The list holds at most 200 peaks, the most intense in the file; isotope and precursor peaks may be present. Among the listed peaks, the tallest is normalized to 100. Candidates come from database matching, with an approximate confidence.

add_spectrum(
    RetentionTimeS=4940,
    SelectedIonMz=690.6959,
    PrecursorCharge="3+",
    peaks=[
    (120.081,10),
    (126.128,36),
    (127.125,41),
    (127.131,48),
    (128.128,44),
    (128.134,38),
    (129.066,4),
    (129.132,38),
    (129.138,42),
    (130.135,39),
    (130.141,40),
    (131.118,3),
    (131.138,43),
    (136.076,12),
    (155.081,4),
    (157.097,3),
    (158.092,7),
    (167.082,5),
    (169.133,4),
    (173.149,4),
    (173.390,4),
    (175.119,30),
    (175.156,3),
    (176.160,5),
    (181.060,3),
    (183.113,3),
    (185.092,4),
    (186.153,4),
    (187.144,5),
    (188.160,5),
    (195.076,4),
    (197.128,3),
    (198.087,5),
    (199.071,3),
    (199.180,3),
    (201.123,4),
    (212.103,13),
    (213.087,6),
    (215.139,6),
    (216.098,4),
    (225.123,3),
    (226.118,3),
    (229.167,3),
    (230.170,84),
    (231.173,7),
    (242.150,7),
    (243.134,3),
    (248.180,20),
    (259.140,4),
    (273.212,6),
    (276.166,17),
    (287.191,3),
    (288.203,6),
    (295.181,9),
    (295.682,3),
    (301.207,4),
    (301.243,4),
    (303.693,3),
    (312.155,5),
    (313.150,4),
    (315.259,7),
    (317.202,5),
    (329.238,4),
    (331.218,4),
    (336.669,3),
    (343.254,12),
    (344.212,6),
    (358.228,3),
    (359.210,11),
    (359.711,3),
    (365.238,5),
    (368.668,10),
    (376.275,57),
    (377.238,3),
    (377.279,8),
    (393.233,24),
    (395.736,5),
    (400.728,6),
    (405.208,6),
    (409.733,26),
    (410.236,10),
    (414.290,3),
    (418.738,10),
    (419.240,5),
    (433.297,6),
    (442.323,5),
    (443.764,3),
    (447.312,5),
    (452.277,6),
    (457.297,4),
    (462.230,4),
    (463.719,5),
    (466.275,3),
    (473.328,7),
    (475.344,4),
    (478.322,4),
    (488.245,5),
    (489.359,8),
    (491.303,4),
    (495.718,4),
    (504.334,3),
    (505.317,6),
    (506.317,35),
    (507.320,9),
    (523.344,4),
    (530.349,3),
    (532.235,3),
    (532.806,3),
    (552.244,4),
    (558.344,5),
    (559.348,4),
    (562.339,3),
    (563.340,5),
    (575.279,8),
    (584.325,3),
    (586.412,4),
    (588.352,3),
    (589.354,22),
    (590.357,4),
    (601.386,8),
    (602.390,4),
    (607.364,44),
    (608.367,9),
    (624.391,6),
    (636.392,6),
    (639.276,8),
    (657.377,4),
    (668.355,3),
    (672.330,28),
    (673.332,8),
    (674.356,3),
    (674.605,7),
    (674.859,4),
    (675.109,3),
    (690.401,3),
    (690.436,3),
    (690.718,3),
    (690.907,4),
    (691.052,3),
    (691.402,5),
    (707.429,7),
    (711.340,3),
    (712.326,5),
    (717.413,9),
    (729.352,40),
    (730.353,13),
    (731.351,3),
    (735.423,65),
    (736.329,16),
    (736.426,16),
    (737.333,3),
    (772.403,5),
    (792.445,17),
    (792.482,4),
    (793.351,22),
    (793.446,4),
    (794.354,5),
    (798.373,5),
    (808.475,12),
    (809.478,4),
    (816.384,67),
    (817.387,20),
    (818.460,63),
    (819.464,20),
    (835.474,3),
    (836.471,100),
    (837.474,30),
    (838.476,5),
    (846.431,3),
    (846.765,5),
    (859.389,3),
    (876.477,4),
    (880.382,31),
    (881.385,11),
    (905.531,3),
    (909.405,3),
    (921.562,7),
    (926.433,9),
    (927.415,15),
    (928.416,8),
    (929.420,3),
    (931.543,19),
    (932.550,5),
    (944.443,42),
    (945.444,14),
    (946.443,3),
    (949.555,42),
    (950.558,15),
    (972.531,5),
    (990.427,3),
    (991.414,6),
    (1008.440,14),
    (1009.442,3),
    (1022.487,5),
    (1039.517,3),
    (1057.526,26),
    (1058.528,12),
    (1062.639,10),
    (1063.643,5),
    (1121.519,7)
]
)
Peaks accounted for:
  836.471 b5
  230.170 intact tag
  816.384 y8-64
  735.423 b4
  818.460 b5-18
  127.131 tag reporter
  128.128 tag reporter
  607.364 b3
  131.138 tag reporter
  944.443 y9-64
  129.138 tag reporter
  949.555 b6
  127.125 tag reporter
  130.141 tag reporter
  729.352 y7-64
  130.135 tag reporter
  129.132 tag reporter
  128.134 tag reporter
  126.128 tag reporter
  506.317 b2
  880.382 y8
  175.119 y1
  837.474 b5 iso1
  672.330 y6-64
  1057.526 y10-64
  393.233 b1
  589.354 b3-18
  793.351 y7
  819.464 b5-18 iso1
  817.387 y8-64 iso1
  931.543 b6-18
  276.166 y2
  736.329 y6
  736.426 b4 iso1
  950.558 b6 iso1
  945.444 y9-64 iso1
  1008.440 y9
  730.353 y7-64 iso1
  136.076 Y immonium
  808.475 a5
  1058.528 y10-64 iso1
  881.385 y8 iso1
  368.668 y6(2+)
  1062.639 b7
  717.413 b4-18
  608.367 b3 iso1
  507.320 b2 iso1
  575.279 y5-64
  639.276 y5
  673.332 y6-64 iso1
  231.173 intact tag iso1
  921.562 a6
  1121.519 y10
  242.150 internal LQ
  707.429 a4
  158.092 y1-17
  991.414 y9-17
  215.139 internal LT
  405.208 y3
  794.354 y7 iso1
  167.082 internal PS-18
  1063.643 b7 iso1
  198.087 internal QS-18
  932.550 b6-18 iso1
  187.144 internal LT-28
  365.238 a1
  838.476 b5 iso2
  488.245 y4-64
  590.357 b3-18 iso1
  809.478 a5 iso1
  478.322 a2
  259.140 y2-17
  216.098 internal QS
  495.718 y9-18(2+)
  185.092 internal PS
  552.244 y4
  155.081 internal GP
  1009.442 y9 iso1
  197.128 internal LT-18
  990.427 y9-18
  737.333 y6 iso1
  731.351 y7-64 iso2
  157.097 internal PS-28
  336.669 y6-64(2+)
  946.443 y9-64 iso2
ID: (+229.16)-YLTQTLLQSGPSM(+15.99)ETR
Posterior probability: 0.99
Modifications: a TMT 6/10/11-plex tag on the N-terminus and oxidation on M13
Calculated monoisotopic mass: 2069.0666 Da
Bonds covered: 15 of 15
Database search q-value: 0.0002
Organism: Drosophila melanogaster
Observed mass: 2069.066 Da
Order taken from the database: none

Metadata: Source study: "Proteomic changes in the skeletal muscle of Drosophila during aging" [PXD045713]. Source organism: Drosophila melanogaster. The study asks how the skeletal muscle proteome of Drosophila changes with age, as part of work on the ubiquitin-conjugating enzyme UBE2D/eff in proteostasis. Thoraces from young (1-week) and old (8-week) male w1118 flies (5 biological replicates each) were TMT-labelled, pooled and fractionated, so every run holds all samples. The sample: run type: fraction series; strain: w1118; material: thorax (skeletal muscle), male; mixed conditions: age 1 week and 8 weeks; fraction: 9. Protease used: trypsin. Instrument = Orbitrap Fusion; fragmentation = HCD.